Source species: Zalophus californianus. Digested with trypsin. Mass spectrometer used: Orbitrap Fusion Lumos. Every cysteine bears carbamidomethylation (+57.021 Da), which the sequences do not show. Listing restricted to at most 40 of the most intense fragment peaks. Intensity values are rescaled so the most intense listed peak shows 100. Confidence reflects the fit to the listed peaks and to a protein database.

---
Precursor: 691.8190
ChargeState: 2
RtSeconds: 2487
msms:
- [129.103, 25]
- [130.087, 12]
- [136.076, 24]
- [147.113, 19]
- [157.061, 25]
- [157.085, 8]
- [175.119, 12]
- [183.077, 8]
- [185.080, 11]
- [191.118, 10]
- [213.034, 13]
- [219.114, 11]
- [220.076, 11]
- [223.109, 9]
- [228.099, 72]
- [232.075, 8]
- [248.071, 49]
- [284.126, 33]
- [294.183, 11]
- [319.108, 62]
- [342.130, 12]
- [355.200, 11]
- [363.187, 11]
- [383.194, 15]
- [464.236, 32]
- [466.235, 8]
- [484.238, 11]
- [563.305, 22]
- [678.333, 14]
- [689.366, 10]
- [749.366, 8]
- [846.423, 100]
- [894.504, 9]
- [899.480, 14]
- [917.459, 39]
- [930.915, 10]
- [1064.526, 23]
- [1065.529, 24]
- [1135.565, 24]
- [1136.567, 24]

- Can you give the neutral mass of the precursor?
  Evaluating 2 × (m/z − 1.00728) gives 1381.623 Da.

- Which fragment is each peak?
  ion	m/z
y8	846.423
b3	319.108
b2	248.071
y9	917.459
internal PAD	284.126
y4	464.236
y1-H2O	129.103
y10 M+1	1065.529
y11 M+1	1136.567
y11	1135.565
y10	1064.526
y5	563.305
y1	147.113
internal PADV	383.194
y6	678.333
y1-NH3	130.087
internal PADVT	484.238
internal AF	219.114
a2	220.076
y3	363.187
internal AF-CO	191.118
y7	749.366
internal CA	232.075

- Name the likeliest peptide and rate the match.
  SCAFAPADVTSEK [almost certain]

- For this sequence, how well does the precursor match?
  theoretical_mz=691.8165; error=+3.7 ppm.

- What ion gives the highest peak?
  At m/z 846.423: y8, corresponding to the last 8 residues (PADVTSEK), charge 1+.